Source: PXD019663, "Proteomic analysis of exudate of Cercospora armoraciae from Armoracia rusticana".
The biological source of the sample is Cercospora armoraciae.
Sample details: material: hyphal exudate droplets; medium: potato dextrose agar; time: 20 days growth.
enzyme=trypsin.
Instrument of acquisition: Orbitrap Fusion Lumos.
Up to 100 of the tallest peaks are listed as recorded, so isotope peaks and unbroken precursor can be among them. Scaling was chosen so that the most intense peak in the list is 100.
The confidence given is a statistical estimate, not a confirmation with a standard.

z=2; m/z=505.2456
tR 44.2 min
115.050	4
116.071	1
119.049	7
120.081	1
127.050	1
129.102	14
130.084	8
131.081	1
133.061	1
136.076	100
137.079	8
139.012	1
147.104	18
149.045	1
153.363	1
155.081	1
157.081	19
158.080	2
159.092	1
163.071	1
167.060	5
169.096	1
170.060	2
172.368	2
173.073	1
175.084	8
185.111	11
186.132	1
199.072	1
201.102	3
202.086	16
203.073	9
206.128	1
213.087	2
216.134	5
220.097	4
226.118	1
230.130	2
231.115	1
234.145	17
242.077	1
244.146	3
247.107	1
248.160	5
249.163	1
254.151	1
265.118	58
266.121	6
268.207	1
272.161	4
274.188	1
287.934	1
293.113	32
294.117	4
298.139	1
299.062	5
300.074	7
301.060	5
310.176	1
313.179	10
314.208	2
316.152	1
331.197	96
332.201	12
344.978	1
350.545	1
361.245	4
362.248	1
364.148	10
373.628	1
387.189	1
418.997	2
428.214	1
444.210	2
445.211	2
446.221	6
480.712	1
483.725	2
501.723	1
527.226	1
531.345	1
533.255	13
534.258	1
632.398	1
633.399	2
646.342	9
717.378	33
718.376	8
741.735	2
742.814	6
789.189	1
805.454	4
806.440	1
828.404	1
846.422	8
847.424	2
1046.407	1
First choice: YEALSDPSK
Match confidence: 99%
Other possibilities: none close
Modified residues: none; Chemical formula: C44H68N10O17; Precursor error: +0.3 ppm; Intensity explained: 69%; Cleavages seen: 7 of 8; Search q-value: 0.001; Measured neutral mass: 1008.477 Da; Stretches of unproven order: S8-K9
Fragment assignments: 129.102 [y1-H2O] | 130.084 [y1-NH3] | 136.076 [imm Y] | 137.079 [imm Y M+1] | 213.087 [int. DP] | 216.134 [y2-H2O] | 234.145 [y2] | 254.151 [int. ALS-H2O] | 265.118 [a2] | 266.121 [a2 M+1] | 272.161 [int. ALS] | 293.113 [b2] | 294.117 [b2 M+1] | 298.139 [int. LSD-H2O] | 316.152 [int. LSD] | 331.197 [y3] | 332.201 [y3 M+1] | 364.148 [b3] | 387.189 [int. ALSD] | 428.214 [y4-H2O] | 446.221 [y4] | 533.255 [y5] | 534.258 [y5 M+1] | 646.342 [y6] | 717.378 [y7] | 718.376 [y7 M+1] | 828.404 [y8-H2O] | 846.422 [y8] | 847.424 [y8 M+1]